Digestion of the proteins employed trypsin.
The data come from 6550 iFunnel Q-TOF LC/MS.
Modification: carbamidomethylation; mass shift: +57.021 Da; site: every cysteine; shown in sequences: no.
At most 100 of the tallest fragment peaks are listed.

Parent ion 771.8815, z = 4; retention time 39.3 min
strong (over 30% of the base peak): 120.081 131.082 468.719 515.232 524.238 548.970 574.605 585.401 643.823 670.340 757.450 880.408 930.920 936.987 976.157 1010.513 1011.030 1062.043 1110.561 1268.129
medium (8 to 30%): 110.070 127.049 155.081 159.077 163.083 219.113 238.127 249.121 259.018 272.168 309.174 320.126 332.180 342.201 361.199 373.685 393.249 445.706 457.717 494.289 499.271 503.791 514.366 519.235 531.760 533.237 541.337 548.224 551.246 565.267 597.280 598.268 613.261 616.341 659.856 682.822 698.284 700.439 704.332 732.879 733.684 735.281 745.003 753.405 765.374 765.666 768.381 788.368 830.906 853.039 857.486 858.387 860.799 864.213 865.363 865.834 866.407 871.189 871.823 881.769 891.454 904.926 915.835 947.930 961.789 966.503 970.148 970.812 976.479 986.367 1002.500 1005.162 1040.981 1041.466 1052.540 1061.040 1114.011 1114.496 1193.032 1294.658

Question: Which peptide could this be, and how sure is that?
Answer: ASPGHTPGCVTFVLNDHSMAFTGDALLIR
Reliability: 99%

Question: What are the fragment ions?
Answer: y4 at 514.366, y5 +A at 585.401, y6 +D at 700.439, y7 +G at 757.450, y12 at 1294.658, y15²⁺ +NDH at 830.906, y17²⁺ +VL at 936.987, y18²⁺ +F at 1010.513, y19²⁺ +T at 1061.040, y20²⁺ +V at 1110.561, y27³⁺ at 976.157, y28³⁺ +S at 1005.162, b2 +AS at 159.077, b6 at 551.246, b9 +PGC at 865.363, b11²⁺ +VT at 533.237, b21²⁺ at 1114.011, b23²⁺ +TG at 1193.032, b28³⁺ at 970.812, y9-H2O²⁺ at 494.289, y14-NH3²⁺ at 765.374, y19-NH3²⁺ at 1052.540, b11-H2O²⁺ at 524.238, b18-NH3²⁺ at 930.920, a2 at 131.082, imm(H) at 110.070, imm(F) at 120.081

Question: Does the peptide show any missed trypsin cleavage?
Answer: The peptide contains none.

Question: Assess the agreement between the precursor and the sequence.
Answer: The computed m/z is 771.8812; the error is therefore +0.4 ppm.

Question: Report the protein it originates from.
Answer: Persulfide dioxygenase ETHE1, mitochondrial (ETHE1, O95571), residues 131 to 159.